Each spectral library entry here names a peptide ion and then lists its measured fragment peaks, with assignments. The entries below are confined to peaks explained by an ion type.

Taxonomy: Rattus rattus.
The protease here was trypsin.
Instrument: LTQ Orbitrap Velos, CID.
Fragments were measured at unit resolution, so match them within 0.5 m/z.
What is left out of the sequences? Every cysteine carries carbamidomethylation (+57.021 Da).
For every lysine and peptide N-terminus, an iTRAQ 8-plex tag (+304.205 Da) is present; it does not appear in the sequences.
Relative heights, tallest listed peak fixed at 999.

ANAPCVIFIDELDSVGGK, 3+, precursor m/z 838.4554
451.39	88	y1
473.33	28	b2-NH3
508.38	273	y2
509.36	51	y2 isotope
515.79	89	b7++
561.37	212	b3
562.36	42	b3 isotope
565.39	999	y3
566.37	180	y3 isotope
589.49	140	b8++
645.86	110	b9++
664.50	160	y4
665.50	33	y4 isotope
703.60	50	b10++
751.50	143	y5
752.55	43	y5 isotope
768.22	247	b11++
866.57	169	y6
867.56	55	y6 isotope
882.29	108	b13++
925.80	195	b14++
966.34	383	b15-H2O++
979.71	34	y7
1003.83	147	b16++ or y16-H2O++
1030.65	412	b7
1031.67	191	b7 isotope
1177.67	129	b8
1178.67	66	b8 isotope
1290.73	215	b9
1291.70	137	b9 isotope
1405.83	32	b10
1534.79	25	b11
How sure: 99%

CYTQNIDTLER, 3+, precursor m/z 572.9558
304.32	62	y2
417.37	67	y3
465.34	226	b1
466.35	31	b1 isotope
477.47	127	b5-H2O++
494.93	41	y8++
518.37	153	y4
519.48	45	y4 isotope
542.91	921	b6++
545.46	34	y9++
615.35	91	y5-H2O
628.39	168	b2
629.46	25	b2 isotope
633.39	999	y5
634.40	215	y5 isotope
651.02	90	b8++
711.48	34	b3-H2O
729.46	107	b3
746.48	141	y6
747.48	36	y6 isotope
842.56	26	y7-H2O
857.60	81	b4
858.56	24	b4 isotope
860.55	178	y7
861.54	68	y7 isotope
954.54	19	b5-NH3
971.57	156	b5
972.53	64	b5 isotope
988.58	37	y8
989.63	21	y8 isotope
How sure: 99%